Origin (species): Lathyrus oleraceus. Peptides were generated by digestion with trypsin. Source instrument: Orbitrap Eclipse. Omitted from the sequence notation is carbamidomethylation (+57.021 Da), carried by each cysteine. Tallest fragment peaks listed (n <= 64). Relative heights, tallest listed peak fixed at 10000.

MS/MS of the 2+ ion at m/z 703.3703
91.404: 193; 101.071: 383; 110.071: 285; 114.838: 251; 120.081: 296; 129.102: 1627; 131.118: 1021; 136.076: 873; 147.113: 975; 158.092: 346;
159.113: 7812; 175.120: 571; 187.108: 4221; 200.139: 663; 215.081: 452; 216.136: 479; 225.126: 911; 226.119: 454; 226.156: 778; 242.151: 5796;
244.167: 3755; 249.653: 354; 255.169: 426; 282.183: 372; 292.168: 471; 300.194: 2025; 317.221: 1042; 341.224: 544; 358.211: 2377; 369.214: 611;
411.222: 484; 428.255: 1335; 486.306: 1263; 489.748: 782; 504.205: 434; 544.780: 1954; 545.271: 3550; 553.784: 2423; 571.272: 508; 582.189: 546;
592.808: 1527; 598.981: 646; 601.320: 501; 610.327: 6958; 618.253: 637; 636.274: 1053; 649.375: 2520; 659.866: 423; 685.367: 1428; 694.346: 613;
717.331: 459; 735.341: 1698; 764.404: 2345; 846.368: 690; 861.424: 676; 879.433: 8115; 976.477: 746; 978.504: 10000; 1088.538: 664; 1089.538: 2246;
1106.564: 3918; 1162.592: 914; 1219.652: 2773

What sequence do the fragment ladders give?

Precursor m/z 703.3703, charge 2+, neutral mass 1404.726 Da.

y ions: C-terminus first, starting mass water plus a proton (19.018):
y1 147.113: +128.095 = K
y2 244.167: +97.054 = P
y3 358.211: +114.044 = N
y4 486.306: +128.095 = K
y5 649.375: +163.069 = Y
y6 764.404: +115.029 = D
y7 879.433: +115.029 = D
y8 978.504: +99.071 = V
y9 1106.564: +128.060 = Q
y10 1219.652: +113.088 = L/I
Interval from the last y ion to the full peptide (MH+): 186.08 = a gap, perhaps W, or A + D, or E + G, or S + V

b ladder (N-terminus first), start = proton (1.007):
b2 187.108: +186.101 = a gap, perhaps S + V
b3 300.194: +113.086 = L/I
b4 428.255: +128.061 = Q
b ion 1162.592: +734.337 = an unread stretch
Step from the last b ion to MH+ less water: 225.13 = a gap, perhaps K + P, or P + Q

Reading, N- to C-terminus: <gap 186.101>LQVDDYKNPK (unresolved stretches are given as masses). L stands for leucine or isoleucine, which have the same mass.

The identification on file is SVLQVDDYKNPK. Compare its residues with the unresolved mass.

186.101: SV, 186.100 by calculation
Peptide mass: 1404.725 Da (calculated).

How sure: secure
Fragment ions:
101.07	Q immonium
136.08	Y immonium
147.11	y1
159.11	a2
187.11	b2
226.16	y2-H2O
242.15	LQ internal
244.17	y2
282.18	b3-H2O
292.17	YK internal
300.19	b3
341.22	VLQ internal
358.21	y3
411.22	b4-NH3
428.26	b4
486.31	y4
489.75	y8²⁺
544.78	y9-H2O²⁺
545.27	y9-NH3²⁺
553.78	y9²⁺
601.32	y10-H2O²⁺
610.33	y10²⁺
649.38	y5
659.87	y11²⁺
764.40	y6
861.42	y7-H2O
879.43	y7
978.50	y8
1088.54	y9-H2O
1089.54	y9-NH3
1106.56	y9
1162.59	b10
1219.65	y10